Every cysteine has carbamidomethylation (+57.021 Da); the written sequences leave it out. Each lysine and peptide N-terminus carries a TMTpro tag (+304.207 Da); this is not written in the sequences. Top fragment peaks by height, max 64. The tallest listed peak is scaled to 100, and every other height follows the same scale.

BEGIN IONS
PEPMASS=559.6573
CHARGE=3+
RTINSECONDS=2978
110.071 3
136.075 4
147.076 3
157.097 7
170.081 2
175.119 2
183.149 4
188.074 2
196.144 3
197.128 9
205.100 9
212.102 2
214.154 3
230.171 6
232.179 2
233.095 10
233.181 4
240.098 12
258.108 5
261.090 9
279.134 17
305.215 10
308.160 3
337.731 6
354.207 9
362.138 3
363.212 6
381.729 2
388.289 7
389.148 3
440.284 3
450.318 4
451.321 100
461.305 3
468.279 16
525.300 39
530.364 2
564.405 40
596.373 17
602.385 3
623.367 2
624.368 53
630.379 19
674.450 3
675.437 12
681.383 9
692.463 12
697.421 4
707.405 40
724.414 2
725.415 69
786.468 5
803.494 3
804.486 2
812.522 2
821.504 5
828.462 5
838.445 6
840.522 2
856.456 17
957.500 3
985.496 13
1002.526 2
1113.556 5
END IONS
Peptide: YGVTMEQIK
Certainty: 0.99
Elemental formula: C63[13C]14H127N13[15N]4O21S
Precursor error: +2.2 ppm
Marked peaks: y1+ = 451.321, b4+ = 725.415, b3+ = 624.368, y2+ = 564.405, b4-H2O+ = 707.405, b2+ = 525.300, b5+ = 856.456, a3+ = 596.373, b1+ = 468.279, b6+ = 985.496, internal-EQ-H2O = 240.098, y3-NH3+ = 675.437, y3+ = 692.463, internal-TM = 233.095, whole tag = 305.215, internal-ME = 261.090, internal-TM-CO = 205.100, internal-GV = 157.097, b5-H2O+ = 838.445, y4+ = 821.504, internal-EQ = 258.108, b7+ = 1113.556, a5+ = 828.462, imm. Y = 136.075, a4+ = 697.421, a1+ = 440.284, y4-H2O+ = 803.494, y3-H2O+ = 674.450, internal-MEQ = 389.148, internal-TME = 362.138, a6+ = 957.500, y4-NH3+ = 804.486

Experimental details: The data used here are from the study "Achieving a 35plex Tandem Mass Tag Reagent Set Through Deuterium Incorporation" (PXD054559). Sample from Homo sapiens. Conditions of this sample: material: cells. The proteins were cleaved with trypsin. Fragmentation: HCD.